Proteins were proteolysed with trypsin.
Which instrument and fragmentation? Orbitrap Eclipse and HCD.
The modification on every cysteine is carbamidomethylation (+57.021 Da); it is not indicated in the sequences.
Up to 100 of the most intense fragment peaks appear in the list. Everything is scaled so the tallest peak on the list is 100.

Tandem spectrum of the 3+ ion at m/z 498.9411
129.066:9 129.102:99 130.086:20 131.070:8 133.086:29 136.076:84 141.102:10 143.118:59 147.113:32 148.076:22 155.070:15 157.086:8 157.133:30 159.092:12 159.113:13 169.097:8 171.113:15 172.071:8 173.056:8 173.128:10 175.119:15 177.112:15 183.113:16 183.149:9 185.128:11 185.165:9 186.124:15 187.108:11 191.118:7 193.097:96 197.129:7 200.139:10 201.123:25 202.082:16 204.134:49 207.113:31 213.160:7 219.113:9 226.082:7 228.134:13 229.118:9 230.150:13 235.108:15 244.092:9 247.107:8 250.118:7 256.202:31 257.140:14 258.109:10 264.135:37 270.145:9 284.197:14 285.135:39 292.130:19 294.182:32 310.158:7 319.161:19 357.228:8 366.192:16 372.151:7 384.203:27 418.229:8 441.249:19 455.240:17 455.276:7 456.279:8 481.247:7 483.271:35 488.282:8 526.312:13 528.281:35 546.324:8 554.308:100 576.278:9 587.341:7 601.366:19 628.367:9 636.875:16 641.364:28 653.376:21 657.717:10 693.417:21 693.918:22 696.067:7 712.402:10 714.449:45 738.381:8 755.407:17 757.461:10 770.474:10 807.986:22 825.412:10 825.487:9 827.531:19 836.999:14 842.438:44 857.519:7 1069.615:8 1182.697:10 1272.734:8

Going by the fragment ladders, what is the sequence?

Precursor at m/z 498.9411 and 3+, hence neutral mass 1493.801 Da.

y series from the C-terminal end, starting value H2O + H+ (19.018):
y1 147.113: +128.095 = K
y2 294.182: +147.069 = F
y3 441.249: +147.067 = F
y4 528.281: +87.032 = S
y5 641.364: +113.083 = L/I
y6 755.407: +114.043 = N
y7 842.438: +87.031 = S
MH+ exceeds the last y ion by 652.37, corresponding to a stretch of undetermined residues

b series, N-terminal end first, starting from the mass of a proton (1.007):
b2 285.135: +284.128 = a gap that may be F + H (this step gives no order)
b3 384.203: +99.068 = V
b4 483.271: +99.068 = V
b5 554.308: +71.037 = A
b6 653.376: +99.068 = V

From these steps alone: {284.128}VVAVSNLSFFK. Leu and Ile weigh the same, so both are written L.

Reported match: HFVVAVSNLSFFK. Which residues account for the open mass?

284.128: HF, 284.127 by calculation
Peptide mass: 1493.803 Da (calculated).

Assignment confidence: confident
Fragment ions: y(1) = 147.113, y(2) = 294.182, y(3) = 441.249, y(4) = 528.281, y(5) = 641.364, y(6) = 755.407, y(7) = 842.438, b(2) = 285.135, b(3) = 384.203, b(4) = 483.271, b(5) = 554.308, b(6) = 653.376, y(1)-H2O = 129.102, y(1)-NH3 = 130.086, y(6)-NH3 = 738.381, y(7)-NH3 = 825.412, b(3)-H2O = 366.192, a(2) = 257.140, a(4) = 455.276, a(5) = 526.312